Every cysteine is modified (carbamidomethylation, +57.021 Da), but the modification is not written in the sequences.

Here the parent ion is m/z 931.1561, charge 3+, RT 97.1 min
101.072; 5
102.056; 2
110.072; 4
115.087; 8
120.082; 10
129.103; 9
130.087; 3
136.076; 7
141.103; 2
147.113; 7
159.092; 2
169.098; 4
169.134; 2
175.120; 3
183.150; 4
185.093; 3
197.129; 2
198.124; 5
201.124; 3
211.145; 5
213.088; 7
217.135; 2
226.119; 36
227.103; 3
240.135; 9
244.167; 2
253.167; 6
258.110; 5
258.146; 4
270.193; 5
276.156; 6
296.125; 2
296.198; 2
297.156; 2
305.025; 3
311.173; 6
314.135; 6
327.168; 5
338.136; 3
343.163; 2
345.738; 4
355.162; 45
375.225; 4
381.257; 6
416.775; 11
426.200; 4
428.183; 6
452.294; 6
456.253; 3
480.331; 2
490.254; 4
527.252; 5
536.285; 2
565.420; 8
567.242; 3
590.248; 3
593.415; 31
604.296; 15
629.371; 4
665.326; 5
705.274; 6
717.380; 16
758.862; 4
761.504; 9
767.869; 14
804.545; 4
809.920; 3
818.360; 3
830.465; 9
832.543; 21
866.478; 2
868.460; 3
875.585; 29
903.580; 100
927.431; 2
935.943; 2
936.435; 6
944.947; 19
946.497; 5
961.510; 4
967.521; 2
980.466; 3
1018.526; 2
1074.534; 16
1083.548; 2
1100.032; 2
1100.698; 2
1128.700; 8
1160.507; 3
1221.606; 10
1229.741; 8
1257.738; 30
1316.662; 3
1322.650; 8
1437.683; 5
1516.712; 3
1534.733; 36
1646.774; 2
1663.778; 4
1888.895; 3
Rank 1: LRPLIPAAAPQEPDTFEDIINDVEK, almost certain
Modifications: none
Monoisotopic mass: 2790.4440 Da
Explained intensity: 87%
Protein match: Aromatic-L-amino-acid decarboxylase (DDC, P20711)
Measured neutral mass: 2790.446 Da
Order not fixed by the main ion series: L1-R2, P3-L4, P10-Q11, E17-D18
Annotation: 101.072 is imm(Q) | 102.056 is imm(E) | 120.082 is imm(F) | 129.103 is y(1)-H2O | 130.087 is y(1)-NH3 | 141.103 is internal PA-CO | 147.113 is y(1) | 169.098 is internal PA | 175.120 is b(3)-H2O^2 | 183.150 is internal PL-CO | 185.093 is internal PD-CO | 198.124 is internal PQ-CO | 211.145 is internal PL | 213.088 is internal PD | 226.119 is internal PQ | 227.103 is internal EP | 240.135 is internal PAA | 253.167 is b(2)-NH3 | 258.110 is internal QE | 258.146 is y(2)-H2O | 270.193 is b(2) | 276.156 is y(2) | 296.125 is internal PDT-H2O | 297.156 is internal APQ | 311.173 is internal PAAA | 314.135 is internal PDT | 343.163 is internal IND | 345.738 is b(6)^2 | 355.162 is internal PQE | 375.225 is y(3) | 381.257 is b(7)^2 | 416.775 is b(8)^2 | 426.200 is internal APQE | 452.294 is b(9)^2 | 480.331 is b(4) | 490.254 is y(4) | 536.285 is internal PAAAPQ | 565.420 is a(5) | 567.242 is internal PQEPD | 590.248 is internal PDTFE | 593.415 is b(5) | 604.296 is y(5) | 629.371 is b(12)^2 | 705.274 is internal PDTFED | 717.380 is y(6) | 758.862 is y(13)-H2O^2 | 761.504 is b(7) | 767.869 is y(13)^2 | 804.545 is a(8) | 830.465 is y(7) | 832.543 is b(8) | 875.585 is a(9) | 903.580 is b(9) | 935.943 is y(16)-H2O^2 | 936.435 is y(16)-NH3^2 | 944.947 is y(16)^2 | 980.466 is y(17)^2 | 1074.534 is y(9) | 1100.032 is y(20)^2 | 1100.698 is a(11) | 1128.700 is b(11) | 1221.606 is y(10) | 1229.741 is a(12) | 1257.738 is b(12) | 1322.650 is y(11) | 1437.683 is y(12) | 1516.712 is y(13)-H2O | 1534.733 is y(13) | 1663.778 is y(14) | 1888.895 is y(16)

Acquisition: Taxonomy: Homo sapiens. Experimental condition: material: kidney tissue; method: LC-MS/MS, Q Exactive HF. Peptides were fragmented with HCD.